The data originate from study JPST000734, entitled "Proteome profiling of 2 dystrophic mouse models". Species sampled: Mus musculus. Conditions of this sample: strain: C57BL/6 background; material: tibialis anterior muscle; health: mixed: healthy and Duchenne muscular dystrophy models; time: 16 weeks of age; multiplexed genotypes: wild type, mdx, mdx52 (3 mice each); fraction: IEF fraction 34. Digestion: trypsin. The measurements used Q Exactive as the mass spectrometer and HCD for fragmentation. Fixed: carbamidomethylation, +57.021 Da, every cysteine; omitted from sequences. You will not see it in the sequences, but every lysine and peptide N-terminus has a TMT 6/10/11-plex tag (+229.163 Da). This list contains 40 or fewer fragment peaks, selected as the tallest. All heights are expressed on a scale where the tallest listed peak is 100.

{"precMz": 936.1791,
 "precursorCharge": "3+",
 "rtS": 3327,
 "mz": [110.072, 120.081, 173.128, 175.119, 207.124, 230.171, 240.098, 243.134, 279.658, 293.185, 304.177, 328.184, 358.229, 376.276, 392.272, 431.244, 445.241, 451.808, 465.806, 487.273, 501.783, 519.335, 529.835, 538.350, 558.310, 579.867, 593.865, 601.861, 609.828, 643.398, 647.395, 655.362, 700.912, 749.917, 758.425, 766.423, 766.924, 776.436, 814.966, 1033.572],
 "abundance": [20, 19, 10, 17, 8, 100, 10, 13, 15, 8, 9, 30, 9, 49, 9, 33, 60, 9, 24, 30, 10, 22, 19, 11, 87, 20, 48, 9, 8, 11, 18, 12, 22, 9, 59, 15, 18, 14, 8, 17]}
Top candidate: SKLE[Methyl]QQVDDLESSLEQEK (confidence 40%)
Measured neutral mass: 2805.515 Da
Fragment ions: 230.171 (whole tag); 376.276 (y1); 465.806 (b4 2+); 529.835 (b5 2+); 593.865 (b6 2+); 643.398 (b7 2+); 700.912 (b8 2+); 749.917 (b9-NH3 2+); 758.425 (b9 2+); 814.966 (b10 2+)